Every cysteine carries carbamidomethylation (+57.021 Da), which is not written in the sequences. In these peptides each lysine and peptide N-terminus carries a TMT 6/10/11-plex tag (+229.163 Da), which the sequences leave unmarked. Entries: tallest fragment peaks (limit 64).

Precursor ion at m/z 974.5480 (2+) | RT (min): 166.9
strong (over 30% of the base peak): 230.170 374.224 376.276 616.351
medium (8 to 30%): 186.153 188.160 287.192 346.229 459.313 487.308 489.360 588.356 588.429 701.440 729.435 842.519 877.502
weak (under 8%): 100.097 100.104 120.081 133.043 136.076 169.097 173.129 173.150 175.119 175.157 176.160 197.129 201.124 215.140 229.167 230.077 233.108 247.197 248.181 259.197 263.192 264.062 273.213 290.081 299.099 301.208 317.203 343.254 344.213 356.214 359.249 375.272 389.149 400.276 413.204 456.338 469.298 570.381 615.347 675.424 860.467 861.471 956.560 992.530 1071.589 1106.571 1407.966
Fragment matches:
* 133.043 = immonium C(cam)
* 173.129 = int(SI-CO)
* 201.124 = int(SI)
* 230.077 = int(ND)
* 230.170 = whole tag
* 259.197 = a1
* 287.192 = b1
* 290.081 = int(CE)
* 346.229 = a2
* 356.214 = b2-H2O
* 359.249 = y1-NH3
* 374.224 = b2
* 376.276 = y1
* 389.149 = int(CEV)
* 459.313 = a3
* 469.298 = b3-H2O
* 487.308 = b3
* 489.360 = y2
* 588.356 = a4
* 588.429 = y3
* 616.351 = b4
* 701.440 = a5
* 729.435 = b5
* 842.519 = b6
* 860.467 = y5-NH3
* 877.502 = y5
* 956.560 = b7
* 992.530 = y6
* 1071.589 = b8
* 1106.571 = y7
Peptide: GSIEIINDCEVIK, probability 99%
Modifications: only the fixed ones; Elemental formula: C79[13C]8H148N18[15N]2O27S; Theoretical neutral mass: 1947.0753 Da; Error: +3.2 ppm; Share of listed intensity explained: 83%; Cleavages seen: 11 of 12; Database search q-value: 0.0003; From protein: 60S acidic ribosomal protein P0 (EMIHUDRAFT_456254, R1D864); Position in protein: 151-163; Measured neutral mass: 1947.081 Da

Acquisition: The sample under study is from Emiliania huxleyi. For digestion, trypsin was used. MS/MS on Q Exactive HF, fragmentation by HCD.